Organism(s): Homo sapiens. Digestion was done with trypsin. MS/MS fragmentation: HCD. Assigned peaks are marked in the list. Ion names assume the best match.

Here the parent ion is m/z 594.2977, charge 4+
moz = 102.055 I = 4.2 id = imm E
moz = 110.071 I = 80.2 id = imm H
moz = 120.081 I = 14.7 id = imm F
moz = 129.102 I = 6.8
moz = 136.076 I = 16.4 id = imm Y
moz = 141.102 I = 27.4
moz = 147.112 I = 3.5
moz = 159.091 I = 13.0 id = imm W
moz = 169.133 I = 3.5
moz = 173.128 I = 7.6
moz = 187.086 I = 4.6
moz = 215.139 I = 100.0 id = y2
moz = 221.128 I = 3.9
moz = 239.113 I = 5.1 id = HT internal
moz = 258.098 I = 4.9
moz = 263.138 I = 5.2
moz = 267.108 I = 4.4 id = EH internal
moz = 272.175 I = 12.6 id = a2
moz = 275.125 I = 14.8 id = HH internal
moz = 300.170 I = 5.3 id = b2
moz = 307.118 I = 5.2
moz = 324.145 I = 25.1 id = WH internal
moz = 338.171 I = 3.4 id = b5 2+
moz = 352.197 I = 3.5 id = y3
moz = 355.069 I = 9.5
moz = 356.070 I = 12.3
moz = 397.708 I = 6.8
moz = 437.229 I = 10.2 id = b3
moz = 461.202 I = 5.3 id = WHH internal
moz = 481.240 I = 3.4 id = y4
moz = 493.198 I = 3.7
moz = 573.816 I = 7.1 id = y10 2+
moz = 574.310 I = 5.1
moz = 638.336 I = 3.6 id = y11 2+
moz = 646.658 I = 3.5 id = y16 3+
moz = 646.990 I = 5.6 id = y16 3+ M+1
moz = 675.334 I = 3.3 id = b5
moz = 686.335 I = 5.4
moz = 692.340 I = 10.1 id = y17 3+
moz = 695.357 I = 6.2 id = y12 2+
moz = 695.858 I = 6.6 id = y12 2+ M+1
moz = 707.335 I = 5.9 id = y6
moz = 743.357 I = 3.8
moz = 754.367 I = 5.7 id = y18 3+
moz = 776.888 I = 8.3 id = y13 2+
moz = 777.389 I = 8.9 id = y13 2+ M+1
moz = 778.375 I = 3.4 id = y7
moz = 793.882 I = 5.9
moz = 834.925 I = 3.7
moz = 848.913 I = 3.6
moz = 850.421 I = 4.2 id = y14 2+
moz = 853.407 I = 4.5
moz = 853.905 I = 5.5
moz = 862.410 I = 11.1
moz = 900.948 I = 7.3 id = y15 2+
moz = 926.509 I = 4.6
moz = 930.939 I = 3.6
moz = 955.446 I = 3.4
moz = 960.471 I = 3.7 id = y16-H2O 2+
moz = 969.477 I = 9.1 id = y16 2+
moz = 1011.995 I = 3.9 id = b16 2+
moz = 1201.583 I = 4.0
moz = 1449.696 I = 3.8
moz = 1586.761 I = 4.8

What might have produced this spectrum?
IWHHTFYNELRVAPEEHPV (99%)